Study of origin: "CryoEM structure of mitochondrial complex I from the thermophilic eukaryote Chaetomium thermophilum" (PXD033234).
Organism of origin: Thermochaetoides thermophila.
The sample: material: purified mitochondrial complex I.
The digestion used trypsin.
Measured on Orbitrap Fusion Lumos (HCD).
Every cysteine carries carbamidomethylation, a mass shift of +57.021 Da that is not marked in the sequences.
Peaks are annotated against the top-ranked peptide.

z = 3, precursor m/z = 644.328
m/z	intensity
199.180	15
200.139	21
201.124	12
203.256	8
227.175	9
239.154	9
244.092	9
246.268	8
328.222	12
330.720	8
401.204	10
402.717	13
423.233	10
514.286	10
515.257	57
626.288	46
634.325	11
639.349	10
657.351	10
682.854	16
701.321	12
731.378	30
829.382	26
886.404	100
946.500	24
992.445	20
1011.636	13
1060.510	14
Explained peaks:
b8++ 402.717
y3+ 423.233
b11-H2O++ 514.286
b7-H2O+ 639.349
b7+ 657.351
y5+ 701.321
y7+ 829.382
y8+ 886.404
b10+ 946.500
Call: N[Deamidated]GKLAATFAAVGGAYDFTR (very likely, 85%)
Explained intensity: 39% | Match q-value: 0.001 | Species: Chaetomium thermophilum | Measured neutral mass: 1929.962 Da | Order taken from the database: N1-T7, G13-A14, Y15-D16, F17-R19